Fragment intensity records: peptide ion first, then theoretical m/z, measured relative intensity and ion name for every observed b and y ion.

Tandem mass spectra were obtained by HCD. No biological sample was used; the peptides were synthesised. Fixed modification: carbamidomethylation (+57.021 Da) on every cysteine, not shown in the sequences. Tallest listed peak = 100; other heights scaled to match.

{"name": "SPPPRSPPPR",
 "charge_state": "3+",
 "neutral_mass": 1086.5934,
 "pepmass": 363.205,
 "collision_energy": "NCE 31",
 "mz": [175.119,185.092,268.153,272.172,355.209,369.224,403.735,452.262,466.277,500.788,553.309],
 "y": [7,5,1,1,4,2,16,100,6,6,7],
 "ann": ["y1","b2","b5++","y2","y6++","y3","y7++","y8++","y4","y9++","y5"]}

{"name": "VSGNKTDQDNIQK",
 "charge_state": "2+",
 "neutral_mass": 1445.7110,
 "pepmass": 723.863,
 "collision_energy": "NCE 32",
 "mz": [147.113,187.108,275.171,358.172,502.298,530.239,545.280,617.325,630.813,674.329,702.342,745.384,830.400,860.411,945.427,961.458,1059.470,1172.554],
 "y": [35,22,63,16,32,16,13,14,37,100,16,25,17,32,24,100,35,28],
 "ann": ["y1","b2","y2","b4","y4","b10++","y9++","y5","y11++","y12++","b7","y6","b8","y7","b9","y8","b10","b11"]}

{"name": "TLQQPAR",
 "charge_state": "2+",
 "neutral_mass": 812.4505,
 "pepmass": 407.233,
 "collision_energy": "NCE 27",
 "mz": [175.119,215.139,343.209,471.256,471.267,599.326],
 "y": [14,15,41,24,24,100],
 "ann": ["y1","b2","y3","b4","y4","y5"]}

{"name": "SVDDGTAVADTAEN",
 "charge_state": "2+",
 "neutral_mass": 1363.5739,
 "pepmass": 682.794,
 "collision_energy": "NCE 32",
 "mz": [133.061,187.108,262.103,302.135,333.140,417.162,434.188,575.231,620.252,646.268,719.321,745.336,816.373],
 "y": [100,22,24,17,10,18,9,6,9,15,5,10,4],
 "ann": ["y1","b2","y2","b3","y3","b4","y4","b6","y6","b7","y7","b8","b9"]}

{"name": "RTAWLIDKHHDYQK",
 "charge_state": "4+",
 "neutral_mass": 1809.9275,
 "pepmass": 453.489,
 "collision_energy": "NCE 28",
 "mz": [147.113,258.140,275.171,314.682,319.163,329.193,345.664,357.505,395.200,414.193,420.232,432.895,438.235,458.574,478.241,494.921,512.928,515.273,518.600,535.754,553.262,555.615,561.314,592.296,628.357,629.844,648.838,687.357,690.321,741.441,741.878,768.889,827.379,856.468,955.474,984.562,1070.501],
 "y": [10,18,3,2,2,45,12,2,16,9,1,9,12,4,21,2,2,97,3,63,9,4,4,100,41,1,32,1,12,1,1,1,10,2,1,1,2],
 "ann": ["y1","b4++","y2","b5++","y7+++","b3","y5++","y8+++","y9+++","y6++","b10+++","y10+++","y3","b11+++","y7++","y11+++","b12+++","b4","y12+++","y8++","y4","b13+++","b9++","y9++","b5","b10++","y10++","b11++","y5","b6","y11++","b12++","y6","b7","y7","b8","y8"]}

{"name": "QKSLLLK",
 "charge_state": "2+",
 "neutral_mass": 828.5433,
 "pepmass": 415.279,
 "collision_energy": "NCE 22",
 "mz": [147.113,260.197,351.250,373.281,486.365,570.361,573.397,683.445,701.492],
 "y": [80,44,8,34,10,3,100,11,10],
 "ann": ["y1","y2","y6++","y3","y4","b5","y5","b6","y6"]}

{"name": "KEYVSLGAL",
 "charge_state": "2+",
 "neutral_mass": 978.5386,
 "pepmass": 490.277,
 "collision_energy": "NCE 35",
 "mz": [132.102,203.139,258.145,260.160,304.158,373.245,389.211,421.208,460.277,520.277,607.309,720.393,777.414,848.451],
 "y": [100,27,20,7,2,2,1,8,1,13,27,6,36,18],
 "ann": ["y1","y2","b2","y3","b5++","y4","b7++","b3","y5","b4","b5","b6","b7","b8"]}

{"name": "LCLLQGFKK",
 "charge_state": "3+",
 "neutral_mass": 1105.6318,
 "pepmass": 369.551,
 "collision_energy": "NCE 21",
 "mz": [147.113,211.642,240.152,274.122,275.208,304.182,360.724,387.206,417.266,422.276,479.298,497.281,500.290,607.356,628.349,720.440,833.524],
 "y": [4,1,2,25,3,2,9,16,53,2,22,100,6,13,1,12,1],
 "ann": ["y1","y3++","y4++","b2","y2","y5++","y6++","b3","y7++","y3","y4","y8++","b4","y5","b5","y6","y7"]}

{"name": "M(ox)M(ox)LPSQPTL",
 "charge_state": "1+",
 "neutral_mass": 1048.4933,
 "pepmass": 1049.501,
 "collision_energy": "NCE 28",
 "mz": [233.150,295.078,330.202,408.162,458.261,505.215,642.346,720.305,755.430,817.358,918.406],
 "y": [4,43,21,75,7,4,100,54,23,2,4],
 "ann": ["y2","b2","y3","b3","y4","b4","y6","b6","y7","b7","b8"]}

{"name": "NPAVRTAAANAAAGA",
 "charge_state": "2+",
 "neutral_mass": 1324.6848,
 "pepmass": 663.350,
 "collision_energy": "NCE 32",
 "mz": [147.076,212.103,218.114,283.140,391.219,426.738,483.759,519.278,554.797,590.315,710.394,781.432,852.469,944.491,966.512,1037.549,1108.586],
 "y": [11,9,14,8,4,14,84,100,12,4,8,9,18,6,18,14,20],
 "ann": ["y2","b2","y3","b3","b8++","b9++","b10++","b11++","b12++","b13++","b7","b8","b9","y11","b10","b11","b12"]}

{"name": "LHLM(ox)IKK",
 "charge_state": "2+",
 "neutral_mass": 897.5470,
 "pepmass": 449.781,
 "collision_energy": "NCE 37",
 "mz": [147.113,251.150,275.208,364.234,393.239,511.270,648.411],
 "y": [93,100,28,29,28,29,20],
 "ann": ["y1","b2","y2","b3","y6++","b4","y5"]}

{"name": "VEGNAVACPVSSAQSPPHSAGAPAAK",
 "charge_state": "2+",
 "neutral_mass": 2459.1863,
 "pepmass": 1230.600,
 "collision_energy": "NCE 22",
 "mz": [386.240,457.277,471.220,514.298,570.288,585.336,641.325,672.367,801.356,910.441,945.960,995.494,997.477,1003.532,1031.013,1084.509,1090.564,1116.545,1122.029,1157.548,1218.623,1289.660,1370.637,1376.692,1457.669,1463.724,1659.845,1819.876,1890.913,1946.902],
 "y": [56,12,12,23,17,15,7,16,25,15,29,19,25,100,10,9,21,45,8,23,9,13,12,12,38,34,45,15,7,8],
 "ann": ["y4","y5","b5","y6","b6","y7","b7","y8","b8","y19++","y20++","y21++","b10","y11","y22++","b11","y12","y24++","b24++","b25++","y13","y14","b14","y15","b15","y16","y18","y19","y20","b20"]}